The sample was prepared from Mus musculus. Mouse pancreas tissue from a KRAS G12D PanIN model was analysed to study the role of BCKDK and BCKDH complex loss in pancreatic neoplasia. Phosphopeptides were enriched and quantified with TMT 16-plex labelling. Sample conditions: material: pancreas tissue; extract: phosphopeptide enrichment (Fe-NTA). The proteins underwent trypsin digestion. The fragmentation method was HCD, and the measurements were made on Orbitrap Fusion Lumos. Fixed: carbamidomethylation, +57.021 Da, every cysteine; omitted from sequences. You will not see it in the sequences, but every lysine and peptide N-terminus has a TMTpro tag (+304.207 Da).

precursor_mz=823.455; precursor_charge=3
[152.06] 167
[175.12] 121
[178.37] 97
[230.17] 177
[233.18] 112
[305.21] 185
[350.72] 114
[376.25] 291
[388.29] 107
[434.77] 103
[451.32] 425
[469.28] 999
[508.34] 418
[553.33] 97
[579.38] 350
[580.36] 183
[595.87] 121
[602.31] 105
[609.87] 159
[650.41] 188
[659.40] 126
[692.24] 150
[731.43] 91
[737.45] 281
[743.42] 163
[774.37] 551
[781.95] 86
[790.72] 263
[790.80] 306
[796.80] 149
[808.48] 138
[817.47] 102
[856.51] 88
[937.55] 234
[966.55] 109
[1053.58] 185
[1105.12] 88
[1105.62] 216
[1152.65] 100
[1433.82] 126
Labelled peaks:
whole tag 305.21
b4^2+ 350.72
b1 376.25
b6^2+ 434.77
y1 451.32
b7-H3PO4^2+ 469.28
y2 508.34
b9-H3PO4^2+ 553.33
y3 579.38
b9^2+ 602.31
b10-H3PO4^2+ 609.87
y4 650.41
b11-H3PO4^2+ 659.40
b13-H3PO4^2+ 731.43
y5 737.45
b14-H3PO4^2+ 781.95
prec-H3PO4^3+ 790.80
y6 808.48
b15-H3PO4^2+ 817.47
b7-H3PO4 937.55
y8 966.55
y9 1053.58
y10 1152.65
y13 1433.82
Proposed peptide: APARPAS[Phospho]PALVSGTASAAGK (prob. 99%)
Formula: C92[13C]14H181N26[15N]4O34P; Monoisotopic mass: 2467.3445 Da; Matched intensity: 66%; Cleavages seen: 14 of 19; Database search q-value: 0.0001; Species: Mus musculus; Order taken from the database: P2-R4, P5-A6, P8-A9, G13-T14